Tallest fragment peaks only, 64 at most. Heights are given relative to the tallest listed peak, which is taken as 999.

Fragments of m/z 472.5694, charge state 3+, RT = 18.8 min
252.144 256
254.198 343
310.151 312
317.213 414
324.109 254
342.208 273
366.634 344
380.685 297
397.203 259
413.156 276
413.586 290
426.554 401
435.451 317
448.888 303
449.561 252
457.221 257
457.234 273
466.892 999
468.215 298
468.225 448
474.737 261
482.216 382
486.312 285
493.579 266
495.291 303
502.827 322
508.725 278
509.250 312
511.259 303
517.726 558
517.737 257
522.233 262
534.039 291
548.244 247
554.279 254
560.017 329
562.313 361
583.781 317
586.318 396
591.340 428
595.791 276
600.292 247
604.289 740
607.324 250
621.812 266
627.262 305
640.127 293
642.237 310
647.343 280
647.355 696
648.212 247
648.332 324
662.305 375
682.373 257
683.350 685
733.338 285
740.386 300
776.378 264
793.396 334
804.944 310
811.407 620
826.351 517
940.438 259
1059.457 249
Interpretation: AHTSAHQWDLLH (99%)
Formula: C63H90N20O18
Cleavages seen: 7 of 11
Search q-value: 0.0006
Protein's organism: Mus musculus
Annotated peaks: y5+ (683.350); y6+ (811.407); y7++ (474.737); y10++ (604.289); y11+++ (448.888); b3+ (310.151); b5+ (468.225); b7+ (733.338); b9++ (517.726); y6-H2O+ (793.396); y6-H2O++ (397.203); b9-H2O++ (508.725); p-NH3+++ (466.892)

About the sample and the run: The analysed material came from Mus musculus. Conditions of this sample: material: liver; extract: endogenous peptide extract. A protease was not used on the sample before the peptides were measured. These spectra were measured on timsTOF HT.